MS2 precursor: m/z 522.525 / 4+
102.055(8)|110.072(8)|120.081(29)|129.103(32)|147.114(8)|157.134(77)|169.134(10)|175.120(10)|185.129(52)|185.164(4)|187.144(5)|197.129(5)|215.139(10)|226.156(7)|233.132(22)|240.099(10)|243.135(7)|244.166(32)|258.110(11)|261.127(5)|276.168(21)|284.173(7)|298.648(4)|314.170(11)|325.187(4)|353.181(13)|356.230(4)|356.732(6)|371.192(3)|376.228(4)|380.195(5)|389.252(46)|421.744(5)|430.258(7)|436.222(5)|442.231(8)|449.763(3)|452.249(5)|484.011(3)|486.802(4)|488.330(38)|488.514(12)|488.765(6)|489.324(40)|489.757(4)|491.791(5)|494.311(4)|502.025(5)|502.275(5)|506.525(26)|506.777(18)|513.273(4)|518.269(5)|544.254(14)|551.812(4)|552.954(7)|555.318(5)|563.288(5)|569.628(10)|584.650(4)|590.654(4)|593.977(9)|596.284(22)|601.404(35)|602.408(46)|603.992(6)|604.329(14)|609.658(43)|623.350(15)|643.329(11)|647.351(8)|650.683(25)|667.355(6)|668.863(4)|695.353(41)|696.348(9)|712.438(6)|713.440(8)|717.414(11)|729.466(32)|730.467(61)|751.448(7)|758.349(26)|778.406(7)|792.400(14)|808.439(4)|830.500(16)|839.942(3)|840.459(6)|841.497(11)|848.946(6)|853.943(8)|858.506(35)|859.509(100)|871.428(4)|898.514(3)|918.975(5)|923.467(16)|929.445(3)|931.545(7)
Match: M(+15.99)LGIDRGPEGFFKELHPK
How sure: 99%
Modifications: oxidation on M1 | Chemical formula: C95H147N25O26S | Calculated mass: 2086.0670 Da | Explained intensity: 23% | Cleavages seen: 13 of 17 | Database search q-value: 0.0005 | From protein: H(2)/formate:CoB-CoM heterodisulfide,ferredoxin reductase subunit A (hdrA, Q6LWL2) | Position in protein: 507-524 | Species: Methanococcus maripaludis | Order not shown by the fragments: D5-G7, P8-E9, G10-F11
Peak identities: 147.114 (y(1)), 244.166 (y(2)), 494.311 (y(4)), 623.350 (y(5)), 751.448 (y(6)), 376.228 (y(6)^2), 898.514 (y(7)), 449.763 (y(7)^2), 551.812 (y(9)^2), 552.954 (y(14)^3), 590.654 (y(15)^3), 609.658 (y(16)^3), 647.351 (y(17)^3), 261.127 (b(2)), 380.195 (b(7)^2), 853.943 (b(15)^2), 569.628 (b(15)^3), 129.103 (y(1)-18), 226.156 (y(2)-18), 197.129 (b(2)-64), 371.192 (b(7)-18^2), 233.132 (a(2)), 506.525 (parent-64^4), 518.269 (parent-17^4), 102.055 (imm E), 110.072 (imm H), 120.081 (imm F), 506.777 (parent-64^4 M+1)
Looks chimeric with: ALEQLVLTR, charge 2, m/z 521.82; its peaks: 175.120 (y(1)), 185.129 (b(2)), 276.168 (y(2)), 314.170 (b(3)), 389.252 (y(3)), 442.231 (b(4)), 555.318 (b(5)), 601.404 (y(5)), 729.466 (y(6)), 858.506 (y(7))

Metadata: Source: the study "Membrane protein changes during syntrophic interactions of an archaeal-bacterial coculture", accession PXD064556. Species listed for the study: Nitratidesulfovibrio vulgaris str. Hildenborough and Methanococcus maripaludis S2. Sample details: treatment: monoculture; material: whole cells; medium: CCMA medium, anaerobic, 37 °C; time: stationary phase. Enzyme used for proteolysis: trypsin. Measured on Orbitrap Exploris 480 (HCD).